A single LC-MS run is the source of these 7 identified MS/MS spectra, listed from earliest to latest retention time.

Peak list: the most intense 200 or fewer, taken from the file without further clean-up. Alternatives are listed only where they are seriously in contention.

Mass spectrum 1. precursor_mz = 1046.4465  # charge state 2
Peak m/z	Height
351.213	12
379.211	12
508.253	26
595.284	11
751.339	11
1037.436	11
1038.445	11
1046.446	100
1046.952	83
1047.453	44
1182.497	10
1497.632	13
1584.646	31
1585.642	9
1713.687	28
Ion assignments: y6 at 751.34, y10 at 1182.50, y13 at 1497.63, y14 at 1584.65, y15 at 1713.69, b4 at 379.21, b5 at 508.25, b6 at 595.28, b10 at 1038.45, a4 at 351.21, p-H2O++ at 1037.44, p++ at 1046.45, p++ isotope at 1046.95, p++ 2nd isotope at 1047.45, y14 isotope at 1585.64
Peptide candidates: {"LGAHESGEEQSTDTENMTR": 0.90}
Modifications: none
Precursor mass error: -1.3 ppm
Protein: Transcriptional regulator, TetR family (Pden_4645, A1BB12)
Residues: 184-202
Taxon: Paracoccus denitrificans

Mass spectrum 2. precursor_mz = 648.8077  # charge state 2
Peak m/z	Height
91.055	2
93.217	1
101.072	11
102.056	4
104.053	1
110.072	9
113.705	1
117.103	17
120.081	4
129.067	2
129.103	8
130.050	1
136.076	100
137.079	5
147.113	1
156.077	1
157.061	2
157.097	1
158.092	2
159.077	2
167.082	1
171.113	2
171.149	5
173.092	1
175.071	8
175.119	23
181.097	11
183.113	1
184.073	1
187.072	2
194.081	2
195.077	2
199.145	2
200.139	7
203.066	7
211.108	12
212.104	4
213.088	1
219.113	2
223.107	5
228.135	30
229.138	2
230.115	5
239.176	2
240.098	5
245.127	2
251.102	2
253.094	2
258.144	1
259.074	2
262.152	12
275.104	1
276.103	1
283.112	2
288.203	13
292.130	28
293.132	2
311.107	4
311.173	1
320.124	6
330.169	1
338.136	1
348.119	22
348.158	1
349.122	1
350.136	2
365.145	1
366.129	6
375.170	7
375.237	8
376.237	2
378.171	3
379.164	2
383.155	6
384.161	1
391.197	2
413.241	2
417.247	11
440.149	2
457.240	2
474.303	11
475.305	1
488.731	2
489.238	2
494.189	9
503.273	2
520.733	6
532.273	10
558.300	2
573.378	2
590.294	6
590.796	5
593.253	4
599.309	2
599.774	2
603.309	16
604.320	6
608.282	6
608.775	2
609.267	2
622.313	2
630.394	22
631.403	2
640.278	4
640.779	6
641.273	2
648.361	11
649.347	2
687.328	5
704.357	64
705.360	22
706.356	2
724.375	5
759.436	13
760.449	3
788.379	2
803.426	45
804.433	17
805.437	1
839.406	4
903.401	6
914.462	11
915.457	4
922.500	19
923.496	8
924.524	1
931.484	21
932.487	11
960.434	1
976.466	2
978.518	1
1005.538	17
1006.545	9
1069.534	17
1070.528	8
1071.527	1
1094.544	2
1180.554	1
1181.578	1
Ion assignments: y1 at 175.12, y2 at 288.20, y3 at 417.25, y4 at 532.27, y5 at 603.31, y6 at 704.36, y7 at 803.43, y8 at 931.48, y9 at 1094.54, y10 at 1181.58, b2 at 203.07, b3 at 366.13, b4 at 494.19, b5 at 593.25, y1-NH3 at 158.09, y6-NH3 at 687.33, y8-NH3 at 914.46, y8-H2O++ at 457.24, b3-H2O at 348.12, a2 at 175.07, a3 at 338.14, internal AD-CO at 159.08, internal TA at 173.09, internal AD at 187.07, internal SY-CO at 223.11, internal SY at 251.10, internal YQ at 292.13, internal SYQ at 379.16, internal YQV at 391.20, imm(Q) at 101.07, imm(E) at 102.06, imm(Y) at 136.08, imm(Y) isotope at 137.08, internal YQ isotope at 293.13, b3-H2O isotope at 349.12, y6 isotope at 705.36, y7 isotope at 804.43, y7 2nd isotope at 805.44, y8 isotope at 932.49
Peptide candidates: {"DSYQVTADELR": 0.99}
Modifications: none
Precursor mass error: +1.1 ppm
Protein: GapR-like DNA-binding domain-containing protein (Pden_1740, A1B2U3)
Residues: 2-12
Taxon: Paracoccus denitrificans
Another precursor seems to contribute: VQM(ox)YEGVVISR (2+), giving b2 at 228.14, y2 at 262.15, b3 at 375.17, y3 at 375.24, y4 at 474.30, y6 at 630.39, y7 at 759.44, y8 at 922.50, y9 at 1069.53

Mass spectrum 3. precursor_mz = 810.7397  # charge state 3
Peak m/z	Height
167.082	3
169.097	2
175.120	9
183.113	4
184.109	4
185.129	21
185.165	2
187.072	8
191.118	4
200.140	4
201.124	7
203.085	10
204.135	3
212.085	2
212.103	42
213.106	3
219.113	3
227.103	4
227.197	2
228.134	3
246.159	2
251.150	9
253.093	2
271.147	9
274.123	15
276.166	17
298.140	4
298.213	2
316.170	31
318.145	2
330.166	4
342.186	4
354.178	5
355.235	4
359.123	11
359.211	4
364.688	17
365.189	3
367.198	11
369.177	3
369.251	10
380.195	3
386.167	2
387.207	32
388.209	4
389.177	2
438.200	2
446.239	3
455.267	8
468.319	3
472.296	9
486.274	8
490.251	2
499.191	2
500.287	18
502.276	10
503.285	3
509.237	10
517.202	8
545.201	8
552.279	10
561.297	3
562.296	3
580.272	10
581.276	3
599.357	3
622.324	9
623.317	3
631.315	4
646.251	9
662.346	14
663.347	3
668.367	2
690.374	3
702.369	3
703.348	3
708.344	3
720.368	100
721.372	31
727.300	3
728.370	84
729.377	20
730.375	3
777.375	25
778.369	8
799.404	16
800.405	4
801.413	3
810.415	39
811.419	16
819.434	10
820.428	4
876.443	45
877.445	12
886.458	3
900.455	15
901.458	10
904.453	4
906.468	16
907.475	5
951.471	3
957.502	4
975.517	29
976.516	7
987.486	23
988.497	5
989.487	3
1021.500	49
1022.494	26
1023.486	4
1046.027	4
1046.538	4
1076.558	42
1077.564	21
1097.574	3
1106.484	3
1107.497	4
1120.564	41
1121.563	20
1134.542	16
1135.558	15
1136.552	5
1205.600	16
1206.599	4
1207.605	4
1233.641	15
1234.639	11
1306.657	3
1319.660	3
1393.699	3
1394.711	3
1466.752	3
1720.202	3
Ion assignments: y1 at 175.12, y2 at 246.16, y4 at 502.28, y5 at 631.32, y6 at 728.37, y6++ at 364.69, y7 at 799.40, y8 at 900.46, y9 at 987.49, y10 at 1134.54, y11 at 1205.60, y19++ at 1046.03, b8 at 708.34, b12-H2O at 1207.61, internal PEA at 298.14, internal PEAA at 369.18, internal APNP at 380.20, internal EQQ at 386.17, internal PNPE at 438.20, internal PNPEA at 509.24, internal PNPEAA at 580.27, y6++ isotope at 365.19, internal PNPEAA isotope at 581.28, y6 isotope at 729.38, y6 2nd isotope at 730.38, y7 isotope at 800.41, y7 2nd isotope at 801.41, y8 isotope at 901.46, y9 isotope at 988.50, y19++ isotope at 1046.54, y11 isotope at 1206.60
Peptide candidates: {"GAPNPEAAKEFIAFSTAPEQQAR": 0.99}
Modifications: none
Precursor mass error: -0.1 ppm
Protein: Extracellular solute-binding protein, family 1 (Pden_2152, A1B400)
Residues: 271-293
Taxon: Paracoccus denitrificans

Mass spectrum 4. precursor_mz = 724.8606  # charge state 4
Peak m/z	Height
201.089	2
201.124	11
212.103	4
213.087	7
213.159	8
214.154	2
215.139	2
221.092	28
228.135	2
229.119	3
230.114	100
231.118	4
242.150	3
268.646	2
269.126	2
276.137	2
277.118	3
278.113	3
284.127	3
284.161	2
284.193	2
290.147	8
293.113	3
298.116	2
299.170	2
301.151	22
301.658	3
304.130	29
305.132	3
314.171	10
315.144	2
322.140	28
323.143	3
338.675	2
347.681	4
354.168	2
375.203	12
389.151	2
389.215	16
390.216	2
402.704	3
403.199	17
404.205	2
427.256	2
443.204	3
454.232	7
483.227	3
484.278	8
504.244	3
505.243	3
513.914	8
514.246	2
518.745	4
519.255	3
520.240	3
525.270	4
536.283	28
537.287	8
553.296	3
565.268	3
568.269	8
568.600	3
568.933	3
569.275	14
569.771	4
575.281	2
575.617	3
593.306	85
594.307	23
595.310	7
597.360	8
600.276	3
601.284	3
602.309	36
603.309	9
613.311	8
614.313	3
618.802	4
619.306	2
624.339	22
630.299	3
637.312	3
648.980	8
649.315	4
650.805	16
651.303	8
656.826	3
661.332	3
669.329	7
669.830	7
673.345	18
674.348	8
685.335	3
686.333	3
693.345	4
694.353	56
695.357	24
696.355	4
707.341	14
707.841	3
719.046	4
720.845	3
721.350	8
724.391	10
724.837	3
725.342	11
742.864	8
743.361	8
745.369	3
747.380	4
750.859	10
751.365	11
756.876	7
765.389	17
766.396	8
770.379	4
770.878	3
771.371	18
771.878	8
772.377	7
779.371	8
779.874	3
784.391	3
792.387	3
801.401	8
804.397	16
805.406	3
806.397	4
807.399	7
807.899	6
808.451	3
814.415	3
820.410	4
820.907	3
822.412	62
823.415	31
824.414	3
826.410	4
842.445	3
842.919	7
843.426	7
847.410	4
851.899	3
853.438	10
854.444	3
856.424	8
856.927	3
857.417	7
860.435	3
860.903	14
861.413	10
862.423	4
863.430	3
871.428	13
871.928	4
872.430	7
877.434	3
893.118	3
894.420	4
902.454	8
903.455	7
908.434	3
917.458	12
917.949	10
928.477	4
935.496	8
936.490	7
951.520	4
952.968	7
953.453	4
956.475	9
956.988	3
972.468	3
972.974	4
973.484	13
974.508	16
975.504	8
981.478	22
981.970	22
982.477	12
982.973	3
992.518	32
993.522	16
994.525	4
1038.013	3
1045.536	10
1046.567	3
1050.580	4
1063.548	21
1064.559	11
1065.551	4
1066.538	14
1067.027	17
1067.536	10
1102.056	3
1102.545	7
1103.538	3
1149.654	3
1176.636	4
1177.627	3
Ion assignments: y2 at 290.15, y3 at 389.22, y4 at 536.28, y4++ at 268.65, y5 at 593.31, y6 at 694.35, y6++ at 347.68, y9 at 935.50, y10 at 992.52, y11 at 1063.55, y12 at 1176.64, b2 at 221.09, b3 at 322.14, b15++ at 779.37, b16++ at 860.90, b18++ at 952.97, b19++ at 981.48, b20++ at 1038.01, y4-NH3 at 519.26, y6-H2O++ at 338.68, y8-H2O++ at 402.70, y10-H2O at 974.51, y11-H2O at 1045.54, b3-H2O at 304.13, b4-H2O at 403.20, b5-H2O at 504.24, b6-H2O at 575.28, b9-H2O at 804.40, b16-H2O++ at 851.90, b17-H2O++ at 908.43, b19-H2O++ at 972.47, internal TV at 201.12, internal ATG-H2O at 212.10, internal GLG at 228.14, internal ATG at 230.11, internal LAG at 242.15, internal AGLG at 299.17, internal AATG at 301.15, internal ATG isotope at 231.12, b3-H2O isotope at 305.13, b3 isotope at 323.14, y3 isotope at 390.22, b4-H2O isotope at 404.21, y4 isotope at 537.29, y5 isotope at 594.31, y5 2nd isotope at 595.31, y6 isotope at 695.36, y6 2nd isotope at 696.36, b15++ isotope at 779.87, b9-H2O isotope at 805.41, b19-H2O++ isotope at 972.97, y10-H2O isotope at 975.50, y10 isotope at 993.52, y10 2nd isotope at 994.53, y11 isotope at 1064.56
Peptide candidates: {"GYTVTAATGRPETHDYLAGLGATGFVDR": 0.99}
Modifications: none
Precursor mass error: -0.6 ppm
Protein: Alcohol dehydrogenase GroES domain protein (Pden_1107, A1B121)
Residues: 176-203
Taxon: Paracoccus denitrificans
Another precursor seems to contribute: WQQGISLC(cam)VEATQAPMAQR (3+), giving b2 at 315.14, b3 at 443.20, y5 at 602.31, b5 at 613.31, y6 at 673.35, y7 at 801.40, y8 at 902.45, y9 at 973.48

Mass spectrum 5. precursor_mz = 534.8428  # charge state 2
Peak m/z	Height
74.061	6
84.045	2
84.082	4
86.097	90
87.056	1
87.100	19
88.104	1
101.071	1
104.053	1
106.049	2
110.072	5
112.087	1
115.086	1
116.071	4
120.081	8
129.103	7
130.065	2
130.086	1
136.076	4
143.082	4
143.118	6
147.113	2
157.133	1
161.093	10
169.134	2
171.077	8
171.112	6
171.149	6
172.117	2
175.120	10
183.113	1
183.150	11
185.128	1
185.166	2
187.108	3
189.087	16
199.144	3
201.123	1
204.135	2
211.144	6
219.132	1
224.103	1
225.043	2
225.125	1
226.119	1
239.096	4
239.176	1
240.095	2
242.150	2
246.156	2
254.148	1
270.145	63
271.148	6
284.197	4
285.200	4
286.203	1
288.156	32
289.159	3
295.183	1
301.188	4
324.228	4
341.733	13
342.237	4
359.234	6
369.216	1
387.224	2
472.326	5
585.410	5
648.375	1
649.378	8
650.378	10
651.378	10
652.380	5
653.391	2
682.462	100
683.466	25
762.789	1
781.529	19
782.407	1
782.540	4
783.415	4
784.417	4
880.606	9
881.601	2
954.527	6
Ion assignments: y1 at 175.12, y2 at 246.16, y4 at 472.33, y5 at 585.41, y6 at 682.46, y6++ at 341.73, y7 at 781.53, y8 at 880.61, b2 at 189.09, b3 at 288.16, b4 at 387.22, b2-H2O at 171.08, b3-H2O at 270.15, b4-H2O at 369.22, a1 at 74.06, a2 at 161.09, internal LA-CO at 157.13, internal VV-CO at 171.15, internal PL-CO at 183.15, internal LA at 185.13, internal SV at 187.11, internal VV at 199.14, internal PL at 211.14, internal PLL at 324.23, imm(L/I) at 86.10, imm(R-NH3) at 112.09, imm(L/I) isotope at 87.10, imm(L/I) 2nd isotope at 88.10, b3-H2O isotope at 271.15, b3 isotope at 289.16, y6++ isotope at 342.24, y6 isotope at 683.47
Peptide candidates: {"TSVVPLLLAR": 0.99}
Modifications: none
Precursor mass error: +0.7 ppm
Protein: C4-dicarboxylate transport sensor protein DctB (Pden_2963, A1B6A3)
Residues: 75-84
Taxon: Paracoccus denitrificans

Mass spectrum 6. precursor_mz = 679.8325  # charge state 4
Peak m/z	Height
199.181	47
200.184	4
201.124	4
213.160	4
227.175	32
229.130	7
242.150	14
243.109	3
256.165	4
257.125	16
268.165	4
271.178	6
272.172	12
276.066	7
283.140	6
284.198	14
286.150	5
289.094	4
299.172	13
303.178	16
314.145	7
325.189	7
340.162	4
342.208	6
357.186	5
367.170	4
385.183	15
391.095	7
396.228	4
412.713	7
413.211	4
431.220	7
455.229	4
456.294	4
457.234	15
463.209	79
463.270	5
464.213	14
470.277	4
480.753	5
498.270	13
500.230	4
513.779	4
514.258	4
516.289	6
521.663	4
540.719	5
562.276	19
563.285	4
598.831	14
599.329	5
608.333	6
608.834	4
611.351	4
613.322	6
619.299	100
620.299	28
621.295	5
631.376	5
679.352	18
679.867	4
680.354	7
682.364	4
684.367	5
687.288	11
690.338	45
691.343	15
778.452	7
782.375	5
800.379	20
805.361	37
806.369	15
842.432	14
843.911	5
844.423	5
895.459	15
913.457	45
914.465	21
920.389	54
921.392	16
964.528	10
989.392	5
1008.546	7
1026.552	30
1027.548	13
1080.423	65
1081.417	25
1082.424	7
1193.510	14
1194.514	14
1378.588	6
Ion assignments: y2 at 303.18, y3 at 463.21, y4 at 562.28, y5 at 619.30, y6 at 690.34, y7 at 805.36, y8 at 920.39, y9 at 1080.42, y9++ at 540.72, y10 at 1193.51, y13 at 1378.59, b2 at 227.18, b3 at 342.21, b5 at 514.26, b6 at 613.32, b7 at 684.37, b9 at 842.43, b10 at 913.46, b11 at 1026.55, y2-NH3 at 286.15, b10-H2O at 895.46, b11-H2O at 1008.55, a2 at 199.18, internal GAL at 242.15, internal GAAG at 257.13, internal C(cam)D at 276.07, internal LIG at 284.20, internal GGAL at 299.17, internal C(cam)DD at 391.10, a2 isotope at 200.18, y3 isotope at 464.21, y5 isotope at 620.30, y6 isotope at 691.34, y7 isotope at 806.37, b10 isotope at 914.47, y8 isotope at 921.39, b11 isotope at 1027.55, y10 isotope at 1194.51
Peptide candidates: {"IIDGDVATGALIGAAGGALC(cam)DDAGVC(cam)QR": 0.99}
Modifications: carbamidomethylation on C20 and carbamidomethylation on C26
Precursor mass error: +1.9 ppm
Protein: Uncharacterized protein (Pden_3685, A1B8A8)
Residues: 52-79
Taxon: Paracoccus denitrificans

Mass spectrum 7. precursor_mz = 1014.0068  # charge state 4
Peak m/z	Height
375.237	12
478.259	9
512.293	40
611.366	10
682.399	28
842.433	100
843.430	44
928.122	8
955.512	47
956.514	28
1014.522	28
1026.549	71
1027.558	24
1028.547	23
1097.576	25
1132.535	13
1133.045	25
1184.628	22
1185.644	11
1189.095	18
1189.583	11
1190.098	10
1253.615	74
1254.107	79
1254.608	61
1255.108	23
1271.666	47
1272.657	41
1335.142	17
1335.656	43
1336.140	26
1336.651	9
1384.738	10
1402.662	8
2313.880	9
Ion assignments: y3 at 375.24, y4 at 512.29, y5 at 611.37, y6 at 682.40, y7 at 842.43, y8 at 955.51, y8++ at 478.26, y9 at 1026.55, y10 at 1097.58, y11 at 1184.63, y12 at 1271.67, y13 at 1384.74, b13 at 1402.66, b21++ at 1132.54, b22++ at 1189.10, b23++ at 1253.62, b24++ at 1335.14, b25+++ at 928.12, y7 isotope at 843.43, y8 isotope at 956.51, y9 isotope at 1027.56, b21++ isotope at 1133.05, b23++ isotope at 1254.11, b23++ 2nd isotope at 1254.61, b23++ 3rd isotope at 1255.11
Peptide candidates: {"ALGFERPMANSLDAVSDRDFALEYLSSAAIC(cam)AVHLSR": 0.90}
Modifications: carbamidomethylation on C31
Precursor mass error: +2.4 ppm
Protein: Argininosuccinate lyase (argH, A1B3M0)
Residues: 222-258
Taxon: Paracoccus denitrificans

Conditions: The sample was prepared from Paracoccus denitrificans PD1222. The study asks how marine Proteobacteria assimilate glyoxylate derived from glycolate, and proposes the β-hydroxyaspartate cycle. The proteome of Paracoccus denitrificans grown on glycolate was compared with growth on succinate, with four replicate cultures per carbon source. Recorded for this sample: strain: PD1222; material: cells; time: mid-exponential phase; extract: SDS lysate, tryptic peptides (SP3). Proteolysis: trypsin. Data acquired on Q Exactive.